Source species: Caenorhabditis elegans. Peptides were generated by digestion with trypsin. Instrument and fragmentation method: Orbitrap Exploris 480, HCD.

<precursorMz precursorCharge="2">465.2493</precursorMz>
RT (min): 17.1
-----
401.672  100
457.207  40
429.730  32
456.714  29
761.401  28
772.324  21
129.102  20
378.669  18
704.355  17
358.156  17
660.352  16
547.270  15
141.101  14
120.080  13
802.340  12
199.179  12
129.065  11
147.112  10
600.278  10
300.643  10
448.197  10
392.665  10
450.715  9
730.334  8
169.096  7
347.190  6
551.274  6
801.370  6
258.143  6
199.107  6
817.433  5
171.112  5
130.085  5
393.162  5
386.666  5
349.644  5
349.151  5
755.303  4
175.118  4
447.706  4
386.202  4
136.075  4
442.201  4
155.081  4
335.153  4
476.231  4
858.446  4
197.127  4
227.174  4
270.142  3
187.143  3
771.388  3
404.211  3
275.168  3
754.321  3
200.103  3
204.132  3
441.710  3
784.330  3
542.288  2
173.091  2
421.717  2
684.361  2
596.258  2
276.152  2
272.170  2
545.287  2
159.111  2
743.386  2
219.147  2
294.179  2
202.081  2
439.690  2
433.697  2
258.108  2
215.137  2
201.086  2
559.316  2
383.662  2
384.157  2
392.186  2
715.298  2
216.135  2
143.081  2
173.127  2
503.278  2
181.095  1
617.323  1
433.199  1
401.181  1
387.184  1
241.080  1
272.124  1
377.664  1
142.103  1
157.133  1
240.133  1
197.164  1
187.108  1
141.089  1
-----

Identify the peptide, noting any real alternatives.
APTLAEAEK 99%

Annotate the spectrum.
129.102: y1-H2O | 130.085: y1-NH3 | 141.101: a2 | 142.103: a2 13C | 147.112: y1 | 169.096: b2 | 258.143: y2-H2O | 270.142: b3 | 272.124: int AEA | 276.152: y2 | 347.190: y3 | 429.730: y8(2+) | 476.231: y4 | 547.270: y5 | 660.352: y6 | 743.386: y7-H2O | 761.401: y7 | 858.446: y8

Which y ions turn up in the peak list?
y1, y2, y3, y4, y5, y6, y7 and y8.